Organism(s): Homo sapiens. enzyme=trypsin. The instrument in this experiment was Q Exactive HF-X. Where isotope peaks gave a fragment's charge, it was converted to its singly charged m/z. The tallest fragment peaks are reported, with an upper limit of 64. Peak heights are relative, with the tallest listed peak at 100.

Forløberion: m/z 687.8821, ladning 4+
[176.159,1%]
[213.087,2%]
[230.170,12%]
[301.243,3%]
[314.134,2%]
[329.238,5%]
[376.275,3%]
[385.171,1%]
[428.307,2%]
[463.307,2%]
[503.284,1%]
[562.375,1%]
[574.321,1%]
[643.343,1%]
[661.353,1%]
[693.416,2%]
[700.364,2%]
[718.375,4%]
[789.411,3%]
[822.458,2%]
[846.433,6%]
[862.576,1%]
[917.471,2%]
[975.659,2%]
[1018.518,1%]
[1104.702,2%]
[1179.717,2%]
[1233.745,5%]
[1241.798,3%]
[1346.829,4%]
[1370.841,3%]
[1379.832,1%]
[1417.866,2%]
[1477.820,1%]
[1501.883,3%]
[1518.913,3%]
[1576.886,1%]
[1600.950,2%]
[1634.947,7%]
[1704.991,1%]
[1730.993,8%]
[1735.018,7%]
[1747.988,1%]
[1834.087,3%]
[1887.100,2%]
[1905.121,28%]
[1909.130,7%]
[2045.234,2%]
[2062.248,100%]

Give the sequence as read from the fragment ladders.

The neutral mass calculated from the precursor m/z 687.8821 and charge 4+ is 2747.499 Da.

y series, read from the C-terminus, beginning at water plus a proton (19.018):
y1 376.275: +357.257 = K(+229.16)
y3 862.576: +486.301 = a gap that fits E + K(+229.16) (order open)
y4 975.659: +113.083 = L/I
y5 1104.702: +129.043 = E
y6 1233.745: +129.043 = E
y7 1346.829: +113.084 = L/I
y8 1417.866: +71.037 = A
y9 1518.913: +101.047 = T
y11 1730.993: +212.080 = a gap that fits D + P (order open)
Last y ion to whole peptide (MH+): 1017.51 = a stretch of undetermined residues

b series (read from the N-terminus; start 1.007, a proton):
b2 503.284: +502.277 = a gap that fits C(+57.02) + L/I, or S + W, after taking off the terminal +229.16 (order open)
b3 574.321: +71.037 = A
b4 661.353: +87.032 = S
b5 718.375: +57.022 = G
b6 789.411: +71.036 = A
b7 846.433: +57.022 = G
b8 917.471: +71.038 = A
b9 1018.518: +101.047 = T

The steps fix (502.277 Da)ASGAGAT(212.080 Da)TALEEL(486.301 Da)K(tmt), where a mass stands for residues that they leave open. Any L could be I.

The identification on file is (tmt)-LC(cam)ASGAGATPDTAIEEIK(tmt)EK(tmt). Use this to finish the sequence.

(tmt)-LC(cam) accounts for the 502.277 gap (calc. 502.278).
PD accounts for the 212.080 gap (calc. 212.080).
K(tmt)E accounts for the 486.301 gap (calc. 486.300).
The peptide's calculated mass is 2747.498 Da.

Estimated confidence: high, 99%
Fragment matches: whole tag = 230.170 | y_11 = 1730.993 | b_7 = 846.433 | y_6 = 1233.745 | b_5 = 718.375 | y_7 = 1346.829 | y_1 = 376.275 | y_9 = 1518.913 | b_6 = 789.411 | y_9-NH3 = 1501.883 | b_8 = 917.471 | y_5 = 1104.702 | y_8 = 1417.866 | y_4 = 975.659 | b_5-H2O = 700.364 | internal-TPD = 314.134 | y_3 = 862.576 | b_9 = 1018.518 | b_2 = 503.284 | b_4-H2O = 643.343 | b_3 = 574.321 | internal-ATPD = 385.171 | b_4 = 661.353